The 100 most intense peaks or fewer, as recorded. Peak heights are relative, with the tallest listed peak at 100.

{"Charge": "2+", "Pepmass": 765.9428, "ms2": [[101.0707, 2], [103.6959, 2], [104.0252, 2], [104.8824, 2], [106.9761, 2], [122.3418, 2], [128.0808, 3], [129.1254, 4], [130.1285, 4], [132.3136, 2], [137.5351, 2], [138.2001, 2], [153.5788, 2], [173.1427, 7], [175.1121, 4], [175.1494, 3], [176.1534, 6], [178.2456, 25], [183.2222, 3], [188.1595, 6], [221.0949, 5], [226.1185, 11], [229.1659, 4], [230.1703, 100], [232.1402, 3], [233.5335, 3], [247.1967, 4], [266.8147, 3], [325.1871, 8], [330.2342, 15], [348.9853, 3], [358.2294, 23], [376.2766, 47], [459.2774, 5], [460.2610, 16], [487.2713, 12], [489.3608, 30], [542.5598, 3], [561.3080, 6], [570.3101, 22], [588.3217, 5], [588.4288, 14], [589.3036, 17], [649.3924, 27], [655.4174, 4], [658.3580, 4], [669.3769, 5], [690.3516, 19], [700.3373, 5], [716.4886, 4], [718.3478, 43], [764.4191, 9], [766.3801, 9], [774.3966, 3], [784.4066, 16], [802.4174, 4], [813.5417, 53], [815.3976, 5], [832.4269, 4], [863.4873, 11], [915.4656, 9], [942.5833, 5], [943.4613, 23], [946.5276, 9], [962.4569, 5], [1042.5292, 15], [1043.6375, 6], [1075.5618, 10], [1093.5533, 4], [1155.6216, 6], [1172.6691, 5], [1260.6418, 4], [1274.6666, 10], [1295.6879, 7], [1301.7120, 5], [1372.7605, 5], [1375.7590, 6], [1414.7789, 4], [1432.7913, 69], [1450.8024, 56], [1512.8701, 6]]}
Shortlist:
- [+229.1629]-EETEPQVLK[+229.1629] (confidence 99%)
Modified residues: a TMT 6/10/11-plex tag on the N-terminus and a TMT 6/10/11-plex tag on K9; Theoretical neutral mass: 1529.8707 Da; Mass error: +0.2 ppm; Matched intensity: 48%; Backbone bonds with an ion: 8 of 8; Source protein: tRNA (guanine(6)-N(2))-methyltransferase THUMP3 (THUMPD3, Q9BV44); Location: 218-226; Measured neutral mass: 1529.871 Da; Order not fixed by the main ion series: none
Peak assignments: 376.2766 (y1 +K[+229.1629]), 489.3608 (y2 +L), 588.4288 (y3 +V), 716.4886 (y4 +Q), 813.5417 (y5 +P), 942.5833 (y6 +E), 1043.6375 (y7 +T), 1172.6691 (y8 +E), 589.3036 (b3 +[+229.1629]-EET), 718.3478 (b4 +E), 815.3976 (b5 +P), 943.4613 (b6 +Q), 1042.5292 (b7 +V), 1155.6216 (b8 +L), 700.3373 (b4-H2O), 460.2610 (a2), 561.3080 (a3), 690.3516 (a4), 915.4656 (a6), 325.1871 (int(PQV)), 101.0707 (Q immonium), 230.1703 (tag ion), 129.1254 (reporter ion), 130.1285 (reporter ion)

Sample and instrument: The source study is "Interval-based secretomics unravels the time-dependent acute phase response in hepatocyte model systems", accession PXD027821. Sample organism: Homo sapiens. Sample conditions: material: secretome (cell culture supernatant). The protease here was trypsin. Measurements were performed with Q Exactive as the instrument.